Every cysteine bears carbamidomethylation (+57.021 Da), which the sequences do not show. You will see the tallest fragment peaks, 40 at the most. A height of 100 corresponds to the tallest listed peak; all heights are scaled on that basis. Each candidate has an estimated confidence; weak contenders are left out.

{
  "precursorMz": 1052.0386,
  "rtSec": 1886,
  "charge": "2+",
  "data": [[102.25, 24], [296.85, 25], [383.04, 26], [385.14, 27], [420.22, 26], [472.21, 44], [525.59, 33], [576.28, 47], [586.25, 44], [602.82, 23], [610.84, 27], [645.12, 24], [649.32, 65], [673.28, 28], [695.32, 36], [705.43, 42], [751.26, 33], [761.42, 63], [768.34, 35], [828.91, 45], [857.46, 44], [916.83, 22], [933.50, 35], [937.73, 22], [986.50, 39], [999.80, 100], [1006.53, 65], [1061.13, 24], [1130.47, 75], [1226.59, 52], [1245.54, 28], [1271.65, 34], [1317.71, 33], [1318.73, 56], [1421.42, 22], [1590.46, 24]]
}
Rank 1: NVEEGGSLSIIATALIDTGSR
Assignment confidence: 90%
Mods: none; Monoisotopic mass: 2102.0855 Da; Intensity explained: 27%; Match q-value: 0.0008; Protein match: Transcription termination factor Rho (rho, A0A258D2K0); Residues: 365-385; Measured neutral mass: 2102.063 Da
Identified fragments:
761.42 y7
472.21 b4
586.25 b6
986.50 y20-NH3^2
768.34 b8-H2O
933.50 y9
1271.65 b13
1317.71 y13
673.28 b7
420.22 y4

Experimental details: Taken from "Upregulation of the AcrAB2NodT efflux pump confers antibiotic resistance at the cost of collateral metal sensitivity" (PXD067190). Sample origin: Caulobacter vibrioides. Proteolysis: trypsin. Instrument: timsTOF Pro.